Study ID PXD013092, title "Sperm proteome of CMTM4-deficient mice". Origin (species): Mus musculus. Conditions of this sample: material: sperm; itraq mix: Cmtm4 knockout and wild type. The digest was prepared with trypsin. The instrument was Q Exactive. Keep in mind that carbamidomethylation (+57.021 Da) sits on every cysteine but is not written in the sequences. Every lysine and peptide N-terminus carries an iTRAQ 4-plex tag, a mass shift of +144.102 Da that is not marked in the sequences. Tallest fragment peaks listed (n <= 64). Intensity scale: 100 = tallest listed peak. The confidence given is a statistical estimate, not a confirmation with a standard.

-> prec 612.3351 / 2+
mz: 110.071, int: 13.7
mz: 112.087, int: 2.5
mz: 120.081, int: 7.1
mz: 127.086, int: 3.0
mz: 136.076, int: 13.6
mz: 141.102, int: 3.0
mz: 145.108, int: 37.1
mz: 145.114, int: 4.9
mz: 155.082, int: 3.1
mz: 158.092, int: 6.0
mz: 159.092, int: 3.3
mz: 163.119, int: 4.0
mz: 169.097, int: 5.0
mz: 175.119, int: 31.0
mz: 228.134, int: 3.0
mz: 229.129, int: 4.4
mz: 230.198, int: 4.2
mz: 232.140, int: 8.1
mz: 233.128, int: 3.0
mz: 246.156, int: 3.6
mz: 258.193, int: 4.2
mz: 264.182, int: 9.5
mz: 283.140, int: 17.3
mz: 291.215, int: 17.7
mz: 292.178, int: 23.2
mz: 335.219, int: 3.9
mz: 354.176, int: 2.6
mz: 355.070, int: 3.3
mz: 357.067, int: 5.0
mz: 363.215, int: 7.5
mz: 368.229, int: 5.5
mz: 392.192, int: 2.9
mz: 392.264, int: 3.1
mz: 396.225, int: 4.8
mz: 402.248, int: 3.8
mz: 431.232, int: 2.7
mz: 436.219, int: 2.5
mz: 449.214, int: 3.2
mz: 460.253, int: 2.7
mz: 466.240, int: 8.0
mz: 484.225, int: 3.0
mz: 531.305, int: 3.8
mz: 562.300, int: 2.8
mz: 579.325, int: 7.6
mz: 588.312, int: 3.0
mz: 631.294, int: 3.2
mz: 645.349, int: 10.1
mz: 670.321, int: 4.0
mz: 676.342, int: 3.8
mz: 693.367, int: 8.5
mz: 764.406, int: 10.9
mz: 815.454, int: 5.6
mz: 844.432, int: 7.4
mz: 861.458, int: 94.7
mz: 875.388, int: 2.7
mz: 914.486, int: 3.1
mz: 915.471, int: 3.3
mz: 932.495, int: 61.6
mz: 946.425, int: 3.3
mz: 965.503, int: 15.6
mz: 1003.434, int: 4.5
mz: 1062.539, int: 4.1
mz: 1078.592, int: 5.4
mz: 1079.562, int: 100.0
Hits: {"FAPANIGYAR": "99%"}
PTMs: only the fixed ones | Elemental formula: C54[13C]3H86N15[15N]O14 | Calculated mass: 1222.6580 Da | Mass error: -2.0 ppm | Intensity explained: 63% | Neutral mass: 1222.656 Da
Peak labels:
y1: 175.119
y2: 246.156
y4: 466.240
y5: 579.325
y6: 693.367
y7: 764.406
y8: 861.458
y8^2: 431.232
y9: 932.495
b1: 292.178
b2: 363.215
b4: 531.305
b5: 645.349
b7: 815.454
y1-17: 158.092
y2-17: 229.129
y3-17: 392.192
y4-17: 449.214
y5-17: 562.300
y6-17: 676.342
y8-17: 844.432
y9-17: 915.471
a1: 264.182
a2: 335.219
int(AP-28): 141.102
int(AP): 169.097
int(NI): 228.134
int(PAN): 283.140
int(APAN): 354.176
int(PANI): 396.225
R-17 immonium: 112.087
F immonium: 120.081
Y immonium: 136.076
tag ion: 145.108